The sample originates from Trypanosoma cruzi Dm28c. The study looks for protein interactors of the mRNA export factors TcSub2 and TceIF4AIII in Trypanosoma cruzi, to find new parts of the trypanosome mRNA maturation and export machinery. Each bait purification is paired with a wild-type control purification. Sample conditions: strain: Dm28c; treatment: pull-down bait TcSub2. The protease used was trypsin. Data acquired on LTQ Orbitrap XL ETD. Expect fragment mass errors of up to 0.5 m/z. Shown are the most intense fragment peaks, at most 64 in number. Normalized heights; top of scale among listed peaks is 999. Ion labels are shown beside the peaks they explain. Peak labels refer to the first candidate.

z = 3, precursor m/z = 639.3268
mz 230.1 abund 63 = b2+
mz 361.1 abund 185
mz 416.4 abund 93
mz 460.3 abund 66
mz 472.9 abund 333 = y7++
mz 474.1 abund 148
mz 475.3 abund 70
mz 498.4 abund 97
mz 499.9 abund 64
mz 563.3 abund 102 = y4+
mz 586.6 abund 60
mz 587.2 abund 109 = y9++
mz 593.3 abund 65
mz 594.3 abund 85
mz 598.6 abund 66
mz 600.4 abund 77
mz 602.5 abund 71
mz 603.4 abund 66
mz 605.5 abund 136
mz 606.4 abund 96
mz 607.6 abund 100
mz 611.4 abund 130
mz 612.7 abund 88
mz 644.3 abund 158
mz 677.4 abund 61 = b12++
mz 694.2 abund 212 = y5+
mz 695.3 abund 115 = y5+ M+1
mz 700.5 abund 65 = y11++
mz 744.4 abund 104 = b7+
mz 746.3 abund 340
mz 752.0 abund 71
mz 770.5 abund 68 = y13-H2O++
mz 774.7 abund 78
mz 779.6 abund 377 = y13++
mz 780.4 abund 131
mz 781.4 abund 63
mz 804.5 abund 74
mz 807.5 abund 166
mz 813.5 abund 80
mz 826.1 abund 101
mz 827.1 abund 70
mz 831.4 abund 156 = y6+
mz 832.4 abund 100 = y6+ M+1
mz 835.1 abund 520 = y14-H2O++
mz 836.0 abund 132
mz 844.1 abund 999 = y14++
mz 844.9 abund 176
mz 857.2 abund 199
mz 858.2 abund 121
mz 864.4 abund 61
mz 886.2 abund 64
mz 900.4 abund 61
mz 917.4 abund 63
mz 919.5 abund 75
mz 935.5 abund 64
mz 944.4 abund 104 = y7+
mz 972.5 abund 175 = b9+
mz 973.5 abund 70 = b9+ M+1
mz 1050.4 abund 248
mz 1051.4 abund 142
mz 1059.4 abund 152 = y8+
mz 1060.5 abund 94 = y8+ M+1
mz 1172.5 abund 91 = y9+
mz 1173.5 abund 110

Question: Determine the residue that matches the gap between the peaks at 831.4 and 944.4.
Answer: The spacing comes out at 113.0. That corresponds to leucine or isoleucine (L/I), residue mass 113.1.

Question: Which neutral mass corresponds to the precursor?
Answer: First m/z − 1.00728, then × 3: 1914.959 Da.

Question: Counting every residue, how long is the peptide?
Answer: It has 16 residues.

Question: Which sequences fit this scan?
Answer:
- TKEGTNIIDLHMTWEK (prob. 99%)

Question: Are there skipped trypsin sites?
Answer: The count is 1, after K2.

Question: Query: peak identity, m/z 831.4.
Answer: You are looking at y6+ at m/z 831.4, which corresponds to the last 6 residues (HMTWEK), charge 1+.

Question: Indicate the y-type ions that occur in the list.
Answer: y4, y5, y6, y7, y8, y9, y11, y13 and y14.